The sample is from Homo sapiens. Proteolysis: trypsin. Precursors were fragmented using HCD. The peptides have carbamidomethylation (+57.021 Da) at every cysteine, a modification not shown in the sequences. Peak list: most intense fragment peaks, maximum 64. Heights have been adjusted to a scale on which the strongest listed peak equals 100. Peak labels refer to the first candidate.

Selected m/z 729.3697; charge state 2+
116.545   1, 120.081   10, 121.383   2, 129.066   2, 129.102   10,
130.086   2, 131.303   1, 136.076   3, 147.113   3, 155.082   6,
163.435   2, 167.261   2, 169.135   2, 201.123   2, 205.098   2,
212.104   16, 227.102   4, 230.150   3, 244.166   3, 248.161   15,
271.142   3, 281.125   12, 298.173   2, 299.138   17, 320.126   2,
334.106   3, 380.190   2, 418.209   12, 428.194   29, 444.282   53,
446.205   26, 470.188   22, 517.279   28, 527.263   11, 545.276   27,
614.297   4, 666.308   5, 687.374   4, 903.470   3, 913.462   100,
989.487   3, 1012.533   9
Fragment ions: 913.462 -> y(8); 444.282 -> y(4); 428.194 -> b(5)-18; 517.279 -> a(6); 545.276 -> b(6); 446.205 -> b(5); 470.188 -> int PEQD; 299.138 -> b(4); 212.104 -> b(3); 248.161 -> y(2); 418.209 -> a(5); 281.125 -> b(4)-18; 527.263 -> b(6)-18; 129.102 -> y(1)-18; 120.081 -> immonium F; 1012.533 -> y(9); 155.082 -> b(2); 666.308 -> int PEQDPV; 227.102 -> int PE; 687.374 -> y(6); 230.150 -> y(2)-18; 147.113 -> y(1); 271.142 -> a(4); 201.123 -> int VT; 130.086 -> y(1)-17
Proposed peptide: PGGSFVPEQDPVTK (firm)
Formula: C65H100N16O22
Share of listed intensity explained: 91%
Cleavages seen: 9 of 13
Protein match: BCL-6 corepressor-like protein 1 (BCORL1, Q5H9F3)
Protein positions: 891-904
Measured neutral mass: 1456.725 Da